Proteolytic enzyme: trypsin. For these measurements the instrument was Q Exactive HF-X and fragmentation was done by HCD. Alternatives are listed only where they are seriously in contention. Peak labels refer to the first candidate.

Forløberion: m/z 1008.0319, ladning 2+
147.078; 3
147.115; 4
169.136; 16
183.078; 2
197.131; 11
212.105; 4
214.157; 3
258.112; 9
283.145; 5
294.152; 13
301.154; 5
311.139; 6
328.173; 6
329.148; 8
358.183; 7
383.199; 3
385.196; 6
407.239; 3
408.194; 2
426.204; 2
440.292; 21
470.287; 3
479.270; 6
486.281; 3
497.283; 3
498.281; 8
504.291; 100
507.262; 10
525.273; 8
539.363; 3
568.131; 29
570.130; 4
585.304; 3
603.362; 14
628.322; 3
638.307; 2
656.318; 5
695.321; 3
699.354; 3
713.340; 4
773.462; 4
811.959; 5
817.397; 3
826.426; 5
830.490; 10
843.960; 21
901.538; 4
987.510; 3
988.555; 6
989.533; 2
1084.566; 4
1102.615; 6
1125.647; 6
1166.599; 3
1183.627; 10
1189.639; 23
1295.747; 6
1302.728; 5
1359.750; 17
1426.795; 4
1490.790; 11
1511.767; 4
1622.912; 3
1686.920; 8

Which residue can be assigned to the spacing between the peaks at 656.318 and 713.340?
The spacing comes out at 57.022. That corresponds to glycine (G), residue mass 57.021.

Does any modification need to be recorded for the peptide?
Yes. What should be reported: oxidation on M20.

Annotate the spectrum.
m/z 504.291: y4
m/z 1189.639: y12
m/z 440.292: y4-CH4SO
m/z 843.960: y17++
m/z 1359.750: y14
m/z 169.136: int. PV-CO
m/z 603.362: y5
m/z 294.152: y2
m/z 197.131: int. PV
m/z 1490.790: y15
m/z 507.262: b6-H2O
m/z 830.490: y8
m/z 258.112: b3
m/z 1686.920: y17
m/z 329.148: b4
m/z 525.273: b6
m/z 498.281: int. PVMGI
m/z 358.183: int. PIM[Oxidation]
m/z 1125.647: y12-CH4SO
m/z 385.196: int. PVMG
m/z 328.173: int. PVM
m/z 311.139: b4-H2O
m/z 1295.747: y14-CH4SO
m/z 1102.615: y11
m/z 988.555: y10
m/z 826.426: b9
m/z 811.959: y17-CH4SO++
m/z 656.318: b7
m/z 301.154: a4
m/z 1302.728: y13
m/z 901.538: y9
m/z 147.115: y1
m/z 713.340: b8
m/z 1511.767: b17
m/z 773.462: y7
m/z 1426.795: y15-CH4SO
m/z 695.321: b8-H2O
m/z 1622.912: y17-CH4SO
m/z 486.281: y4-H2O
m/z 539.363: y5-CH4SO
m/z 407.239: y3
m/z 628.322: a7
m/z 638.307: b7-H2O
m/z 426.204: b5
m/z 408.194: b5-H2O
m/z 183.078: b2-H2O

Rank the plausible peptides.
* EAGAPVMGISNSAGGIVPIM[Oxidation]K, probability 99%

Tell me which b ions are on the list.
b3, b4, b5, b6, b7, b8, b9 and b17.

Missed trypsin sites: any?
The peptide contains none.

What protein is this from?
Ribonucleoside-diphosphate reductase (nrdE, A0A9Q3XV17, Leuconostoc gasicomitatum), residues 212 to 232.

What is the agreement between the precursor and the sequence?
The calculated value is m/z 1008.0186, and the resulting error is +13.2 ppm.